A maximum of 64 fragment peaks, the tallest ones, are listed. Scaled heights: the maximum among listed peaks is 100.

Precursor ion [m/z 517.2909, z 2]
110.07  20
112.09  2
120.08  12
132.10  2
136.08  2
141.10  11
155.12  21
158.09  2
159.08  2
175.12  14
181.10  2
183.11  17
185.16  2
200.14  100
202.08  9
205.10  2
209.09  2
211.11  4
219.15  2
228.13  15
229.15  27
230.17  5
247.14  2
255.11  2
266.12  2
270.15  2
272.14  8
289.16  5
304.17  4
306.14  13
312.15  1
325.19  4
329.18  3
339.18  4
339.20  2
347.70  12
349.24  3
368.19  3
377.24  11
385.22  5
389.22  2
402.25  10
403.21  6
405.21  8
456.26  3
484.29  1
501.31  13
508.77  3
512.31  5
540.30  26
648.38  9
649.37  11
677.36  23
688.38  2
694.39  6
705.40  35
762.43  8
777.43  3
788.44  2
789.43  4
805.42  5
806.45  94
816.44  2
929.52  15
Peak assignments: 175.12 -> y_1 +R, 289.16 -> y_2 +N, 402.25 -> y_3 +I, 501.31 -> y_4 +V, 648.38 -> y_5 +F, 705.40 -> y_6 +G, 806.45 -> y_7 +T, 228.13 -> b_2 +NI, 329.18 -> b_3 +T, 158.09 -> y_1-NH3, 272.14 -> y_2-NH3, 385.22 -> y_3-NH3, 484.29 -> y_4-NH3, 688.38 -> y_6-NH3, 788.44 -> y_7-H2O, 789.43 -> y_7-NH3, 211.11 -> b_2-NH3, 312.15 -> b_3-NH3, 368.19 -> b_4-H2O, 200.14 -> a_2, 159.08 -> internal-TG, 205.10 -> internal-GF, 219.15 -> internal-FV-CO, 247.14 -> internal-FV, 304.17 -> internal-GFV, 306.14 -> internal-TGF, 405.21 -> internal-TGFV, 112.09 -> immonium R-NH3, 120.08 -> immonium F
Proposed peptide: NITGFVINR
Reliability: confident
PTMs: none
Molecular formula: C46H76N14O13
Calculated monoisotopic mass: 1032.5716 Da
Precursor mass error: -4.2 ppm
Intensity explained: 57%
Bonds covered: 7 of 8
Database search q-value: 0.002
Observed mass: 1032.567 Da
Order not shown by the fragments: N1-I2

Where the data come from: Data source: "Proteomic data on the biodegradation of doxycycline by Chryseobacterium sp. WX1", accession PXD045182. The sample analysed here came from Chryseobacterium sp. P567. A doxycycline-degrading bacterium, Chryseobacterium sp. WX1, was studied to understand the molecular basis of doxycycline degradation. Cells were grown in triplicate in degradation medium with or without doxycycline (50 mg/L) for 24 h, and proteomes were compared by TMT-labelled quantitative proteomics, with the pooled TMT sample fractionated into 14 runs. Sample conditions: strain: WX1; material: cells; time: 24 h; medium: doxycycline degradation medium. Digestion of the proteins employed trypsin. The spectra come from Orbitrap Exploris 480, and fragmentation was by HCD.